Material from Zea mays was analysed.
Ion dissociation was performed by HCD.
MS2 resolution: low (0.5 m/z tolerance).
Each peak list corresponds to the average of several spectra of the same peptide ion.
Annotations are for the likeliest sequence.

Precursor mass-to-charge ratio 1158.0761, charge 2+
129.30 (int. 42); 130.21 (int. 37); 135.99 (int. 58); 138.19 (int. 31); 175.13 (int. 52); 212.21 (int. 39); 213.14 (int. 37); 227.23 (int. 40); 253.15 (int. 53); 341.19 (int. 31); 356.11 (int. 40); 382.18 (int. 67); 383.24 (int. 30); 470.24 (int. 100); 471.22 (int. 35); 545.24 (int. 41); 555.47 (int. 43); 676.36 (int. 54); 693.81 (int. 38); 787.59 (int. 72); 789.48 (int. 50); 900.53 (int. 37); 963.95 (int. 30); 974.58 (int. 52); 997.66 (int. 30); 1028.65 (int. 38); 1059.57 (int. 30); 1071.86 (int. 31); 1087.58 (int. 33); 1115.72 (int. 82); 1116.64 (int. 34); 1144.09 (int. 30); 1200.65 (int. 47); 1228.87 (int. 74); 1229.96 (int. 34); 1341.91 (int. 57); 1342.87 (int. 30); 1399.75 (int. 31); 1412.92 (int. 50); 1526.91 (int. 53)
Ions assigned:
- 175.13: y1 +R
- 787.59: y8
- 900.53: y9 +L
- 1028.65: y10 +Q
- 1115.72: y11 +S
- 1228.87: y12 +L
- 1341.91: y13 +L
- 1412.92: y14 +A
- 1526.91: y15 +N
- 253.15: b2 +DH
- 382.18: b3 +E
- 545.24: b4 +Y
- 676.36: b5 +M
- 789.48: b6 +L
- 974.58: b8 +NA
- 1087.58: b9 +L
- 1200.65: b10 +L
- 135.99: imm Y
- 1116.64: y11 iso1
- 1229.96: y12 iso1
- 1342.87: y13 iso1
Candidate peptides:
1. DHEYMLNALLSQLGSNPASVR [99%]
Modified residues: none | Elemental formula: C99H159N29O33S | Calculated mass: 2314.1376 Da | Cleavages seen: 13 of 20 | Residues the ladder does not order: D1-H2, G14-V20